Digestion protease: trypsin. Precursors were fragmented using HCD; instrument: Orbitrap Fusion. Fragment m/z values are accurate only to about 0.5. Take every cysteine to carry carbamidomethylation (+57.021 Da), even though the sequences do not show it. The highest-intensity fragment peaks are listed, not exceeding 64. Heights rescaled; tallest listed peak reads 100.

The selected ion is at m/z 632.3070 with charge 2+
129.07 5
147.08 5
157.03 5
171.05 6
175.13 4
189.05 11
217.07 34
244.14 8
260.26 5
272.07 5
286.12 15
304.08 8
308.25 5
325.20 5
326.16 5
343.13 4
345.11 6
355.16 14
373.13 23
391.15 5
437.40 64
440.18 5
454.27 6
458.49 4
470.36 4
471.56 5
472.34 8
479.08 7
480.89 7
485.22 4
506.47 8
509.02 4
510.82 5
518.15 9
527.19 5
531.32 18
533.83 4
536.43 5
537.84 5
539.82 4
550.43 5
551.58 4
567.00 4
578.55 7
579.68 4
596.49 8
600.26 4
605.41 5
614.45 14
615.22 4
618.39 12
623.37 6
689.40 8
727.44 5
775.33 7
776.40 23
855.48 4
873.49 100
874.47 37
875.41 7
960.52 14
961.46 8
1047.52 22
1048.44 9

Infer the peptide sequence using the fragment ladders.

Precursor: m/z 632.3070; charge: 2+; neutral mass: 1262.599 Da.

Here is the y series, read from the C-terminus and starting from water plus a proton (19.018):
y1 147.08: +128.06 = K/Q
y2 260.26: +113.18 = L/I
y? 531.32: +271.06 = a mass that would fit D + R
y? 618.39: +87.07 = S
y? 689.40: +71.01 = A
y? 776.40: +87.00 = S
y? 873.49: +97.09 = P
y? 960.52: +87.03 = S
y? 1047.52: +87.00 = S
From the final y ion to the whole peptide (MH+): 216.09 = a mass that would fit D + T, or E + S

b ladder, starting at 1.007 for a proton, read from the N-terminus:
b2 217.07: +216.06 = a mass that would fit D + T, or E + S
b3 304.08: +87.01 = S
b4 391.15: +87.07 = S

That gives [216.06 Da]SSPSAS[271.06 Da]L(K/Q); these steps do not settle the rest. Leu and Ile weigh the same, so both are written L.

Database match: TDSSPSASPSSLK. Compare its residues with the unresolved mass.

TD weighs 216.075, for the gap of 216.06.
PSS weighs 271.117, for the gap of 271.06.
Calculated mass 1262.599 Da; observed 1262.599 Da.

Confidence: high
Annotation:
* 147.08 = y1
* 260.26 = y2
* 531.32 = y5
* 618.39 = y6
* 689.40 = y7
* 776.40 = y8
* 873.49 = y9
* 437.40 = y9^2
* 960.52 = y10
* 480.89 = y10^2
* 1047.52 = y11
* 217.07 = b2
* 304.08 = b3
* 391.15 = b4
* 129.07 = y1-H2O
* 600.26 = y6-H2O
* 855.48 = y9-H2O
* 286.12 = b3-H2O
* 373.13 = b4-H2O
* 189.05 = a2
* 623.37 = parent-H2O^2
* 874.47 = y9 13C
* 961.46 = y10 13C
* 1048.44 = y11 13C